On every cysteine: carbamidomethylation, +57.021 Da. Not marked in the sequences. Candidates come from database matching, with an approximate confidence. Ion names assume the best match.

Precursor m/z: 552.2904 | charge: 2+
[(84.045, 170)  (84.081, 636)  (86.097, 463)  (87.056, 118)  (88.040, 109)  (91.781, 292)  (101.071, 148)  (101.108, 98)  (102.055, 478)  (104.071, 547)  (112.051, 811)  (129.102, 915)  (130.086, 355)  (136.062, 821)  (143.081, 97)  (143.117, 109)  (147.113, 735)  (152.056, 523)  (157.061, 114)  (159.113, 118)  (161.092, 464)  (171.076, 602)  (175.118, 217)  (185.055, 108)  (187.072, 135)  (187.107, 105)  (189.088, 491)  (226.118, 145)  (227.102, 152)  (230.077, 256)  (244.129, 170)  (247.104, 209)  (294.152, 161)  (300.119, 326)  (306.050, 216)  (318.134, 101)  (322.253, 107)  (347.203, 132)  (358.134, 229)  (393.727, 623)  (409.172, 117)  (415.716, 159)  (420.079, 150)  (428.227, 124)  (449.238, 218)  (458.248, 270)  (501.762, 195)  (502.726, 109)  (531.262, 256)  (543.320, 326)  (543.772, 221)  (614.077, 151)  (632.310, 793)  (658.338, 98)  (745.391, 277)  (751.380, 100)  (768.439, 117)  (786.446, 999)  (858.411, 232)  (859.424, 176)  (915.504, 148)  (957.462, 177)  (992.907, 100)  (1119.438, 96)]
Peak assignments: 84.05 -> Imm-E-H2O, 84.08 -> Imm-K-NH3, 86.10 -> Imm-L/I, 101.11 -> Imm-K, 102.06 -> Imm-E, 129.10 -> y_1-H2O, 130.09 -> y_1-NH3, 147.11 -> y_1, 161.09 -> a_2, 171.08 -> b_2-H2O, 189.09 -> b_2, 300.12 -> b_3-H2O, 318.13 -> b_3, 393.73 -> y_7^2+, 449.24 -> y_8-H2O^2+, 458.25 -> y_8^2+, 501.76 -> y_9^2+, 543.77 -> precursor-NH3^2+, 768.44 -> y_7-H2O, 786.45 -> y_7, 957.46 -> b_9
Peptide call: TSEPSREGLK [90%]
Mods: none; Formula: C45H78N14O18; Theoretical neutral mass: 1102.5619 Da; Precursor error: +4.0 ppm; Explained intensity: 48%; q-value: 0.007; Taxon: Mus musculus; Precursor neutral mass: 1102.566 Da

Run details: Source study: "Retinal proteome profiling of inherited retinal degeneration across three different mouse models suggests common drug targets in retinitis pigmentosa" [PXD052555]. The sample was sourced from Mus musculus. Sample conditions: material: retina; genotype: Pde6b rd10 homozygous; health: retinitis pigmentosa model; time: postnatal day 38; setting: dark rearing to postnatal day 28, then cyclic light rearing for 9 days; sex: female. The digesting enzyme was trypsin. Spectra from Q Exactive, fragmentation method HCD.